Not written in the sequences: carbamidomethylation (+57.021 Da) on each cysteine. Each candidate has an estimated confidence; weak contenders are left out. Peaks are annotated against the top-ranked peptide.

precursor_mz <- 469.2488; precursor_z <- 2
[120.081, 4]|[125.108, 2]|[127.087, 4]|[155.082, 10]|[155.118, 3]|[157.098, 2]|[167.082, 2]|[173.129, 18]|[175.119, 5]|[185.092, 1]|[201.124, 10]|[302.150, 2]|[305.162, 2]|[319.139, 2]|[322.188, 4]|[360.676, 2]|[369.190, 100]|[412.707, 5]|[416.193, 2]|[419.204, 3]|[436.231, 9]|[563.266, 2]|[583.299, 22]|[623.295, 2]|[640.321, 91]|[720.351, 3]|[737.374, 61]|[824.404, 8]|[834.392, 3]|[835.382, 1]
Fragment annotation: 175.12 -> y_1 +R | 322.19 -> y_2 +F | 436.23 -> y_3 +N | 583.30 -> y_4 +F | 640.32 -> y_5 +G | 737.37 -> y_6 +P | 369.19 -> y_6 2+ | 824.40 -> y_7 +S | 412.71 -> y_7 2+ | 201.12 -> b_2 +LS | 305.16 -> y_2-NH3 | 419.20 -> y_3-NH3 | 623.30 -> y_5-NH3 | 720.35 -> y_6-NH3 | 360.68 -> y_6-NH3 2+ | 173.13 -> a_2 | 127.09 -> int(PG-CO) | 155.08 -> int(PG) | 157.10 -> int(SP-CO) | 167.08 -> int(SP-H2O) | 185.09 -> int(SP) | 302.15 -> int(PGF) | 319.14 -> int(GFN) | 416.19 -> int(PGFN) | 563.27 -> int(PGFNF) | 120.08 -> imm F
Candidate: LSPGFNFR (99%)
Modifications: none
Formula: C44H64N12O11
Theoretical neutral mass: 936.4818 Da
Bond coverage: 7 of 7
Protein match: P2X purinoceptor 1 (P2RX1, P51575)
Location: 285-292
Taxon: Homo sapiens
Order not fixed by the main ion series: none

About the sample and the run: The sample is from Homo sapiens. The spectra were recorded with HCD fragmentation.